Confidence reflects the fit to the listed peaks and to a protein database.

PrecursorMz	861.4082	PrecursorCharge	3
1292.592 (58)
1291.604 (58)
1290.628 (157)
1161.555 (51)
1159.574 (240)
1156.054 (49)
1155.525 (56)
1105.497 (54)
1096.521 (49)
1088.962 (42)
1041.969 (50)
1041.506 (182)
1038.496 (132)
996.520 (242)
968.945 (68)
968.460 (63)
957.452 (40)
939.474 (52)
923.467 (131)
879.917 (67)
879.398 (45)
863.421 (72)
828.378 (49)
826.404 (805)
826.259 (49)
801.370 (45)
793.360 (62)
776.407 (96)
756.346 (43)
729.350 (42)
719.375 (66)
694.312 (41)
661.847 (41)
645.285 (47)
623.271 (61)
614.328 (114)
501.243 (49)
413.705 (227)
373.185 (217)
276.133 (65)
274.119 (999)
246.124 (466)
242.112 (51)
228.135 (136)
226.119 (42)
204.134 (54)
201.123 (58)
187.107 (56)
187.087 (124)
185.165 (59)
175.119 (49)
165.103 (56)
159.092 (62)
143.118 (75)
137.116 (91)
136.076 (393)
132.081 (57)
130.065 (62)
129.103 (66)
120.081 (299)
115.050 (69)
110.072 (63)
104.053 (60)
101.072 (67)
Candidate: SWVQFNSN[+0.9840]SQLMYGLPDSSHVGK
Certainty: doubtful, 35%
Runners-up: SWVQFN[+0.9840]SNSQLMYGLPDSSHVGK [doubtful, 35%]; SWVQFNSNSQ[+0.9840]LMYGLPDSSHVGK [doubtful, 20%]
The doubt is over which residue is modified.
Protein: Dystroglycan 1 (DAG1, Q14118); Precursor neutral mass: 2581.203 Da
Explained peaks (first sequence):
| m/z | ion |
|---|---|
| 204.134 | y2+ |
| 614.328 | y6+ |
| 729.350 | y7+ |
| 826.404 | y8+ |
| 413.705 | y8++ |
| 939.474 | y9+ |
| 996.520 | y10+ |
| 1159.574 | y11+ |
| 1290.628 | y12+ |
| 1105.497 | y20++ |
| 274.119 | b2+ |
| 373.185 | b3+ |
| 501.243 | b4+ |
| 1292.592 | b11+ |
| 129.103 | y1-H2O+ |
| 187.107 | y2-NH3+ |
| 801.370 | y15-NH3++ |
| 1096.521 | y20-H2O++ |
| 246.124 | a2+ |
| 1291.604 | parent++ |
| 228.135 | internal-VQ |
| 276.133 | internal-QF |
| 101.072 | immonium Q |
| 104.053 | immonium M |
| 110.072 | immonium H |
| 120.081 | immonium F |
| 136.076 | immonium Y |
| 159.092 | immonium W |

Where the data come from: Sample: Homo sapiens. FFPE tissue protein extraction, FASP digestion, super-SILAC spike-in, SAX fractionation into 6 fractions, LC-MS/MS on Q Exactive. Conditions of this sample: material: FFPE prostate tissue; extract: whole cell protein extract; method: super-SILAC spike-in, SAX fractionation, Q Exactive. The protease here was trypsin. The fragments were produced by HCD.